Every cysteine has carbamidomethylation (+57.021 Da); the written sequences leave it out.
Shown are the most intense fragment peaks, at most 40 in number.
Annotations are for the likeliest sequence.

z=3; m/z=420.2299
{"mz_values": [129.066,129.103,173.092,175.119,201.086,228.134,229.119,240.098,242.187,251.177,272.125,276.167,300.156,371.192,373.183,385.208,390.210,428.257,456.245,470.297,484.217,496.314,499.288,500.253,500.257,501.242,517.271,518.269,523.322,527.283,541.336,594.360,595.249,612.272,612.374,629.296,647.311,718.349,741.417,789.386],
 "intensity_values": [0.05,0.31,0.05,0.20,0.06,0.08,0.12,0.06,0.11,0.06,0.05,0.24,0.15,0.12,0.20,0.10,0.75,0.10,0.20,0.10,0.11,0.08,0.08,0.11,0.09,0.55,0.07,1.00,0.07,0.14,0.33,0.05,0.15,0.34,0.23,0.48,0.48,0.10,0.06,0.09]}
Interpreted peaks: 173.092 internal-EA-28, 175.119 y1, 201.086 internal-EA, 229.119 internal-VE, 242.187 b2, 272.125 internal-EAA, 276.167 y2, 300.156 internal-VEA, 371.192 internal-VEAA, 373.183 y3-17, 390.210 y3, 470.297 b4, 500.257 y4-18, 501.242 y4-17, 518.269 y4, 523.322 b5-18, 541.336 b5, 594.360 b6-18, 612.374 b6, 629.296 y5-18, 647.311 y5, 718.349 y6, 741.417 b7, 789.386 y7
Match: LKVEAAEQNTR (confidence 99%)
Explained intensity: 74%; Bond coverage: 8 of 10; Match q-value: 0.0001; Taxon: Trichoplusia ni; Measured neutral mass: 1257.668 Da; Stretches of unproven order: L1-K2, V3-E4

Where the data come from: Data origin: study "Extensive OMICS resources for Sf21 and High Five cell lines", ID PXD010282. Organisms in this study: Spodoptera frugiperda and Trichoplusia ni. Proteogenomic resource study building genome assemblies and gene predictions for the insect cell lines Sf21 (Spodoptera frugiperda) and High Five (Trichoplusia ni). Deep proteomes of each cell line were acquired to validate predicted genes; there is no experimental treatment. Digestion: trypsin. The software merged each recognised isotope cluster into one peak at charge 1.